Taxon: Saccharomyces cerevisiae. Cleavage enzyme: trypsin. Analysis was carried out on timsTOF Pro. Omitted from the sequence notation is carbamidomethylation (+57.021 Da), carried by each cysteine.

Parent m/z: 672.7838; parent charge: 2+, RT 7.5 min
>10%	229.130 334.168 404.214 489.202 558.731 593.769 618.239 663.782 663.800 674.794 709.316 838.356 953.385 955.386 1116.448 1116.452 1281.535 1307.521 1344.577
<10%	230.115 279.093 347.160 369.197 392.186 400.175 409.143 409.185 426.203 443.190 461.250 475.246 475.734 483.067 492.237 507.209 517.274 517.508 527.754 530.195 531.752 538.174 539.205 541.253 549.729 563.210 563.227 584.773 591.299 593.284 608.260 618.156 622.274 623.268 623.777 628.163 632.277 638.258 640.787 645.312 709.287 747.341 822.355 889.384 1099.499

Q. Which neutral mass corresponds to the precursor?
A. Multiplying (m/z − 1.00728) by 2 gives a neutral mass of 1343.553 Da.

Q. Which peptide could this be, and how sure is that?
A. EVYDESM(ox)AQEK, probability 99%

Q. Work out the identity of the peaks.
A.
* 404.214 = y3 +QEK
* 475.246 = y4 +A
* 709.316 = y6 +SM(ox)
* 838.356 = y7 +E
* 953.385 = y8 +D
* 1116.452 = y9 +Y
* 558.731 = y9^2+
* 608.260 = y10^2+ +V
* 392.186 = b3 +EVY
* 507.209 = b4 +D
* 889.384 = y8-CH4SO
* 549.729 = y9-H2O^2+
* 489.202 = b4-H2O
* 618.239 = b5-H2O
* 640.787 = parent-CH4SO^2+
* 663.782 = parent-H2O^2+